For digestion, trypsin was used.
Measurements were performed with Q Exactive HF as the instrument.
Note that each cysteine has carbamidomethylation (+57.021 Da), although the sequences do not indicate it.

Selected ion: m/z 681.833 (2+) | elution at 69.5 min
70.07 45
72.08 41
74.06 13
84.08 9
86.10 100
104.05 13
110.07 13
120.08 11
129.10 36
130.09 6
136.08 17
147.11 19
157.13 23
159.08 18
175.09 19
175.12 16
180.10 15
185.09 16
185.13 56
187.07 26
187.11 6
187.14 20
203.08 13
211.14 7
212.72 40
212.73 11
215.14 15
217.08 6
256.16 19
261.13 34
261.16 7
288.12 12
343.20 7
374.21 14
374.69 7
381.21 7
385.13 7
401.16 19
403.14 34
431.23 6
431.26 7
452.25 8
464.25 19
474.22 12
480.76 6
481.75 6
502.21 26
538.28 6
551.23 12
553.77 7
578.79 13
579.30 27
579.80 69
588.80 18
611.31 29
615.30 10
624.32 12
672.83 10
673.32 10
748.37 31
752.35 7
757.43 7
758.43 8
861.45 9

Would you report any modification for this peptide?
Modifications to report: none.

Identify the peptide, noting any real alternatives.
DATDVLHFSTTR
P(correct): 0.90

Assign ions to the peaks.
m/z 72.08: V immonium
m/z 74.06: T immonium
m/z 86.10: L/I immonium
m/z 110.07: H immonium
m/z 120.08: F immonium
m/z 159.08: a2
m/z 175.12: y1
m/z 187.07: b2
m/z 217.08: TD internal
m/z 288.12: b3
m/z 374.69: y6²⁺
m/z 385.13: b4-H2O
m/z 403.14: b4
m/z 431.23: y7²⁺
m/z 464.25: y4
m/z 474.22: a5
m/z 480.76: y8²⁺
m/z 502.21: b5
m/z 538.28: y9²⁺
m/z 579.80: y10-H2O²⁺
m/z 588.80: y10²⁺
m/z 611.31: y5
m/z 615.30: b6
m/z 624.32: y11²⁺
m/z 672.83: parent-H2O²⁺
m/z 673.32: parent-NH3²⁺
m/z 748.37: y6
m/z 752.35: b7
m/z 861.45: y7